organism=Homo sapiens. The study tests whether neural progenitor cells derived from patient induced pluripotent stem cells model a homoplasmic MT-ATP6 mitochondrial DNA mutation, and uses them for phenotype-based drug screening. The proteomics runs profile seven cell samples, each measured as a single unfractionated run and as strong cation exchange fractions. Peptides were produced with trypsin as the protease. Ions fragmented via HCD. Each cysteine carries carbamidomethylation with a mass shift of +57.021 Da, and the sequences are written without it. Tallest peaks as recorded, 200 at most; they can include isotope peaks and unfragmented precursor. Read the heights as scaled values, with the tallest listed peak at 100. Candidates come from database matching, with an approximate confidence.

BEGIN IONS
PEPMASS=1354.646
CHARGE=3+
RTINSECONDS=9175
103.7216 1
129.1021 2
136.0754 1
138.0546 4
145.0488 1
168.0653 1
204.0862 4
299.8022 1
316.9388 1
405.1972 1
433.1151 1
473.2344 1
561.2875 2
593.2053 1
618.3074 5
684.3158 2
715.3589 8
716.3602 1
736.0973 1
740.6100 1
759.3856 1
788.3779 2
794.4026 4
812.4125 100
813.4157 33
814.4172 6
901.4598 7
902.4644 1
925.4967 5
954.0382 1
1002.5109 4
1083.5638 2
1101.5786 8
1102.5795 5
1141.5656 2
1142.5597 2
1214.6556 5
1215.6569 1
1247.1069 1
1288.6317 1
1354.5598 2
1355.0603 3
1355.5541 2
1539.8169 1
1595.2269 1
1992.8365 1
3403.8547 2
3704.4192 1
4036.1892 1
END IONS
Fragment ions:
405.1972 y3 +EEK
561.2875 y5 +GV
618.3074 y6 +G
715.3589 y7 +P
812.4125 y8 +P
925.4967 y9 +I
1141.5656 y11 +TD
1288.6317 y12 +F
473.2344 b5
788.3779 b8 +DSI
901.4598 b9 +I
1002.5109 b10 +T
1101.5786 b11 +V
1214.6556 b12 +L
129.1021 y1-18
794.4026 y8-18
1083.5638 b11-18
136.0754 immonium Y
716.3602 y7 isotope
813.4157 y8 isotope
814.4172 y8 2nd isotope
902.4644 b9 isotope
1102.5795 b11 isotope
1142.5597 y11 isotope
1215.6569 b12 isotope
Candidate: AASKDDSIITVLTGNGDYYSSGNDLTNFTDIPPGGVEEK via the M+1 peak (probable)
Calculated monoisotopic mass: 4059.9073 Da
Matched intensity: 85%
Bonds covered: 14 of 38
Protein's organism: Homo sapiens
Precursor neutral mass: 4060.916 Da (M+1 peak)
Order taken from the database: A1-D5, D6-I8, T13-N27, T29-D30, G35-V36, E37-K39